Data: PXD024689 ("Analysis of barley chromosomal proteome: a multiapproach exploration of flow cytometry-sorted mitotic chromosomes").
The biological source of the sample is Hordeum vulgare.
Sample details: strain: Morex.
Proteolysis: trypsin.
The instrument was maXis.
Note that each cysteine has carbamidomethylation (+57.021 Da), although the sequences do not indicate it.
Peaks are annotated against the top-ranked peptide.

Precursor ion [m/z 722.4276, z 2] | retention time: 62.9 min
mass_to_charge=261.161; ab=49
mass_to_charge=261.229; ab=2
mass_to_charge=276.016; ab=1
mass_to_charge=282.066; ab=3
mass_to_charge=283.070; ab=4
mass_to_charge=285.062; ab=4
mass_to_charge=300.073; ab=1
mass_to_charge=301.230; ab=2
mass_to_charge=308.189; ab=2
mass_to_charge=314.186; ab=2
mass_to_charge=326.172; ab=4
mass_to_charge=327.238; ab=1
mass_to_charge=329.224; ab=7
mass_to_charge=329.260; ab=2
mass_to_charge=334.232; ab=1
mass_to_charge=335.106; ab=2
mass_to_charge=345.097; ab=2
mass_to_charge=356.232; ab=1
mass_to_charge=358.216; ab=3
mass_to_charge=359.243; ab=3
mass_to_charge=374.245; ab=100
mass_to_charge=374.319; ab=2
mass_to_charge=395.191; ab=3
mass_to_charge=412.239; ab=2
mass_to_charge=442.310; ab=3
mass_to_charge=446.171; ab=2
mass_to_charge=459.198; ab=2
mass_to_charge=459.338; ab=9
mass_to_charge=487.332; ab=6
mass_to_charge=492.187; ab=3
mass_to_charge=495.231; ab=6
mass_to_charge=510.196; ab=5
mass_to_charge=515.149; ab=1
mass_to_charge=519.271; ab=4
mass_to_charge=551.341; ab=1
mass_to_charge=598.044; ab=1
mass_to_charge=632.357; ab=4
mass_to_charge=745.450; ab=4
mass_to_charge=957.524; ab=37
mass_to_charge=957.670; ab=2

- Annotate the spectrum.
  b2 = 261.16 | internal-LPD = 326.17 | b3-18 = 356.23 | y3 = 359.24 | b3 = 374.25 | a4 = 459.34 | b4 = 487.33 | y4 = 519.27 | y5 = 632.36 | y6 = 745.45 | y8 = 957.52

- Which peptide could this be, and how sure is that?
  LFLLPDILCLAR
Match confidence: 0.99
Other contenders: none in contention

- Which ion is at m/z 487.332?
  The peak at m/z 487.332 is b4: the first 4 residues (LFLL), charge 1+.

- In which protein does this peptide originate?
  Condensin complex subunit 2 (LOC123443670, F2DVQ6), residues 507 to 518.

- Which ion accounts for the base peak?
  You are looking at b3 at m/z 374.245, which corresponds to the first 3 residues (LFL), charge 1+.